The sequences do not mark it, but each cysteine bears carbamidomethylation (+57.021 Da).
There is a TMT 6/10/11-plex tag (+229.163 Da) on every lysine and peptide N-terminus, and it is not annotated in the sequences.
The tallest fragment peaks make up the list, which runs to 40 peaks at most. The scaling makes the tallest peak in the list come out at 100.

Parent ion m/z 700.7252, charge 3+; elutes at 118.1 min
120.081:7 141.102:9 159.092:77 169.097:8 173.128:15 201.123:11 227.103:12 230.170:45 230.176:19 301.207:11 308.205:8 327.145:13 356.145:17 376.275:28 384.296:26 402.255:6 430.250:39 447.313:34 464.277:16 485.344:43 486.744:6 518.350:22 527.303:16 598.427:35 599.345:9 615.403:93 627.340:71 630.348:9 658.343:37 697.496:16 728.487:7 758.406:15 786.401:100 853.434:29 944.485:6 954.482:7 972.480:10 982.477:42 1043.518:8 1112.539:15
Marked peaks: y(1) +K 376.275, y(2) +A 447.313, y(3) +A 518.350, y(4) +P 615.403, y(4)++ 308.205, y(5) +L 728.487, b(1) +A 301.207, b(2) +E 430.250, b(3) +P 527.303, b(4) +M 658.343, b(5) +Q 786.401, b(6) +W 972.480, b(7) +A 1043.518, b(8)-H2O 1112.539, a(2) 402.255, a(4) 630.348, a(5) 758.406, a(6) 944.485, int PA-CO 141.102, int PA 169.097, int SL-CO 173.128, int SL 201.123, int EP 227.103, immonium W 159.092, whole tag 230.170
Interpretation: AEPMQWASLELPAAK - 99%
Modified residues: only the fixed ones
Calculated mass: 2099.1491 Da
Intensity explained: 64%
Bond coverage: 12 of 14
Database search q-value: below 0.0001
Taxon: Homo sapiens

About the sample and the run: Organism(s): Homo sapiens. The sample: run type: fraction series; material: cells; fraction: 6. Digestion was done with trypsin. For these measurements the instrument was Q Exactive HF and fragmentation was done by HCD.